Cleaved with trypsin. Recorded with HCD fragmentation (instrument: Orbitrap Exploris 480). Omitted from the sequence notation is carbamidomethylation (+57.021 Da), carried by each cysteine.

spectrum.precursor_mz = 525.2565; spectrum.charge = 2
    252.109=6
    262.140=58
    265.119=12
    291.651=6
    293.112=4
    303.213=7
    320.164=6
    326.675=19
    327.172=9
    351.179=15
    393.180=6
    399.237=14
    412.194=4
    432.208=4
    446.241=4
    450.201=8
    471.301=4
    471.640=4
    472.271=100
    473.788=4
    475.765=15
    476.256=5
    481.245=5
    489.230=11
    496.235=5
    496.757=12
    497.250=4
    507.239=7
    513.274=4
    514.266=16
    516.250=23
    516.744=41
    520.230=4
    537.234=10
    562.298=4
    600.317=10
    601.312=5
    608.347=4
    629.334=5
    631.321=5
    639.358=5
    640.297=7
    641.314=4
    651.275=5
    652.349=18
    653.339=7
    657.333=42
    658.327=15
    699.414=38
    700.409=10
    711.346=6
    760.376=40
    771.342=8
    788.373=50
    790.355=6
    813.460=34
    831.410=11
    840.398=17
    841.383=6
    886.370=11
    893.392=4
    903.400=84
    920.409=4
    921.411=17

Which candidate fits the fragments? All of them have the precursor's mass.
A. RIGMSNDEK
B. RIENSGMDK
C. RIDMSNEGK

B - RIENSGMDK. b and y ions matched in the spectrum: 2 for A, 12 for B and 3 for C.

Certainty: confident
Identified fragments:
262.140 y2
291.651 b5-H2O 2+
320.164 b6-H2O 2+
393.180 y3
399.237 b3
450.201 y4
513.274 b4
516.250 parent-H2O 2+
516.744 parent-NH3 2+
537.234 y5
600.317 b5
629.334 a6
640.297 b6-NH3
651.275 y6
657.333 b6
760.376 a7
771.342 b7-NH3
788.373 b7
886.370 b8-NH3
893.392 y8
903.400 b8